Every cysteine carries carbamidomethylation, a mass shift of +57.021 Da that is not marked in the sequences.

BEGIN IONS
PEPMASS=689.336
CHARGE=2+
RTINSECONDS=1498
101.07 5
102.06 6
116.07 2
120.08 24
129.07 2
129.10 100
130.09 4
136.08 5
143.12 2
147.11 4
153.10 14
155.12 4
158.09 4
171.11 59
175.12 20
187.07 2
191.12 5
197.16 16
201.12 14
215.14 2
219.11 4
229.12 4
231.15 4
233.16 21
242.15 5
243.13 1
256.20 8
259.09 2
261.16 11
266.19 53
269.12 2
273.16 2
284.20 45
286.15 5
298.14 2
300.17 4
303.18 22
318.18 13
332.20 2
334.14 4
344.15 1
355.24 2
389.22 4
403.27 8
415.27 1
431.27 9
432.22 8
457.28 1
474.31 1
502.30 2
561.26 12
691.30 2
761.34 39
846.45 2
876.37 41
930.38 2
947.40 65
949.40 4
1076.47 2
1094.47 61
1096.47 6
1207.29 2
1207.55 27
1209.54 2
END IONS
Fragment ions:
- y1, 175.12
- y2, 303.18
- y3, 432.22
- y4, 561.26
- y6, 761.34
- y7, 876.37
- y8, 947.40
- y9, 1094.47
- y10, 1207.55
- b1, 171.11
- b2, 284.20
- b3, 431.27
- b4, 502.30
- y1-NH3, 158.09
- y2-NH3, 286.15
- y8-NH3, 930.38
- y9-H2O, 1076.47
- b2-H2O, 266.19
- a1, 143.12
- a2, 256.20
- a3, 403.27
- a4, 474.31
- int. AD, 187.07
- int. FA-CO, 191.12
- int. FA, 219.11
- int. LF-CO, 233.16
- int. EE, 259.09
- int. LF, 261.16
- int. LFA, 332.20
- int. FAD, 334.14
- Imm-Q, 101.07
- Imm-E, 102.06
- Imm-F, 120.08
Peptide: (+42.01)-KLFADAEEEQR
Estimated confidence: 99%
Calculated mass: 1376.6572 Da
Bond coverage: 9 of 10
Taxon: Homo sapiens
Order taken from the database: A6-E7

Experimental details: The sample derives from Homo sapiens. Post-mortem brain tissue from a person with dementia was separated by ultracentrifugation into soluble and aggregated (amyloidal plaque) protein fractions to profile their proteomes and protein deamidation. Tryptic peptides of each preparation were fractionated by ERLIC and each fraction analysed by LC-MS/MS. Sample conditions: run type: fraction series; material: post-mortem brain tissue; clinical group: dementia; fraction: ERLIC fraction 11. Proteins were cut into peptides with trypsin. Frag. method: HCD.